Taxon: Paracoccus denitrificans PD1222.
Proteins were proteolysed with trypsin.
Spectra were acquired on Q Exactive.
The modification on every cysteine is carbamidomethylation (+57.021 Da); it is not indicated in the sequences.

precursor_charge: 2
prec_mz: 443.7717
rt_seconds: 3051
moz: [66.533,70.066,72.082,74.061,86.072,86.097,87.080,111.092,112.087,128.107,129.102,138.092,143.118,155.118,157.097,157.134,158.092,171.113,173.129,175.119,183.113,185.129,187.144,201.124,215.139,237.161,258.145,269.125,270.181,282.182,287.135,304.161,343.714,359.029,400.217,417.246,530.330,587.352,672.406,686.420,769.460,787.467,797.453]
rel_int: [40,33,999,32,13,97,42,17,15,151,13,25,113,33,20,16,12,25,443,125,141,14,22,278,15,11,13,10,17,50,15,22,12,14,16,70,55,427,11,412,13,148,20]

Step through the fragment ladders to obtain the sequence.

Taking the precursor at m/z 443.7717 with its charge of 2+, we get a neutral mass of 885.529 Da.

y series, C-terminal residue first, counted from water plus a proton (19.018):
y1 175.119: +156.101 = R
y2 304.161: +129.042 = E
y3 417.246: +113.085 = L/I
y4 530.330: +113.084 = L/I
y5 587.352: +57.022 = G
y6 686.420: +99.068 = V
y7 787.467: +101.047 = T
MH+ exceeds the last y ion by 99.07, corresponding to V

Result: VTVGLLER, 885.528 Da (calculated). Note that the steps do not separate L from I.

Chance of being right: 99%
Fragment assignments: {"immonium V": 72.08, "immonium T": 74.06, "immonium L/I": 86.10, "immonium R-17": 112.09, "int(VG-28)": 129.10, "int(GL-28)": 143.12, "int(VG)": 157.10, "y1-17": 158.09, "int(GL)": 171.11, "a2": 173.13, "y1": 175.12, "b2-18": 183.11, "b2": 201.12, "int(TVG)": 258.15, "int(VGL)": 270.18, "b3-18": 282.18, "y2-17": 287.14, "y2": 304.16, "y6(2+)": 343.71, "y3-17": 400.22, "y3": 417.25, "y4": 530.33, "y5": 587.35, "y6": 686.42, "y7-18": 769.46, "y7": 787.47}